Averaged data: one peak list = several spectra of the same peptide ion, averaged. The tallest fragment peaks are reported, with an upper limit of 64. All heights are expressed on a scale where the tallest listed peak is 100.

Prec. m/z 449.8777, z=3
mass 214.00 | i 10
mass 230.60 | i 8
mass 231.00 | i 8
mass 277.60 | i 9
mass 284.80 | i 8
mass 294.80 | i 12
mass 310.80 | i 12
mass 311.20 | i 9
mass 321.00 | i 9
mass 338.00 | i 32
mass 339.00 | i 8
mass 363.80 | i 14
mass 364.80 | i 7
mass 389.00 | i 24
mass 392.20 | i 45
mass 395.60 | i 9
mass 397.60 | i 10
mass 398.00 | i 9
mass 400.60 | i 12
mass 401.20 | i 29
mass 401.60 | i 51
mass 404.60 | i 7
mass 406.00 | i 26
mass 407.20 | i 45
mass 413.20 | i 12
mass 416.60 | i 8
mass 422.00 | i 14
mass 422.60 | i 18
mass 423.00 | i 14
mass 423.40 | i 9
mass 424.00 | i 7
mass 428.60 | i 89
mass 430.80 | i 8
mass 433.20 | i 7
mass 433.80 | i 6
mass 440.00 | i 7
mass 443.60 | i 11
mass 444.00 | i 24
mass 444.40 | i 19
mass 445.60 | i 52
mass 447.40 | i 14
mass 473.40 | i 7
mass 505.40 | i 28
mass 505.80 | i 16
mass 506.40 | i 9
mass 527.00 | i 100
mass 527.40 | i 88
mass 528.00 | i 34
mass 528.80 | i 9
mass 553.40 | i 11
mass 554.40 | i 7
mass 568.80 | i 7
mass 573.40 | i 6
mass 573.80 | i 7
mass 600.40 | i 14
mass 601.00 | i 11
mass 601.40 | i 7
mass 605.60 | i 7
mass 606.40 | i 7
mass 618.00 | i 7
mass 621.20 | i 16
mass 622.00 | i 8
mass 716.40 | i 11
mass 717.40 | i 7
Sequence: M(+15.99)M(+15.99)YLRPGEYR
Posterior probability: 99%
Assignments: 294.80 (b2) | 311.20 (y5++) | 321.00 (y2-NH3) | 338.00 (y2) | 389.00 (y6++) | 440.00 (b3-H2O) | 444.00 (p-H2O+++) | 445.60 (y7++) | 505.80 (b8++) | 527.00 (y8++) | 601.00 (y9++) | 621.20 (y5)

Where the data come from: The specimen is from Danio rerio. Fragmentation = CID. Fragments were measured at unit resolution, so match them within 0.5 m/z.